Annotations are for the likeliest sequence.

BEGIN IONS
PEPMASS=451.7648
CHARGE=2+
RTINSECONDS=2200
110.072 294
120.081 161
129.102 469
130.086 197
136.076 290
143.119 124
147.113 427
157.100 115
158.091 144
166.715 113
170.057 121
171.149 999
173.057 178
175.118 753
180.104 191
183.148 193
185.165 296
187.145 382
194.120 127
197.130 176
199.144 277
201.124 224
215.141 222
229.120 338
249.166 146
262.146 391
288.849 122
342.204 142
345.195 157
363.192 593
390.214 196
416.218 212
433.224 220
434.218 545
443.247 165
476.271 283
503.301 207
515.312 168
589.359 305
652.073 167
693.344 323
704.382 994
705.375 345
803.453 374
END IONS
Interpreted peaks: [(147.113, "y1"), (363.192, "y3"), (476.271, "y4"), (589.359, "y5"), (704.382, "y6"), (803.453, "y7"), (199.144, "b2"), (129.102, "y1-H2O"), (130.086, "y1-NH3"), (171.149, "a2"), (443.247, "parent-NH3++"), (342.204, "int. DLL")]
First choice: VVDLLTDK
Conf.: secure
Modifications: none | Molecular formula: C40H71N9O14 | Error: +3.3 ppm | Measured neutral mass: 901.515 Da | Order not fixed by the main ion series: T6-D7

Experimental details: Proteolysis: trypsin. Which instrument? LTQ Orbitrap.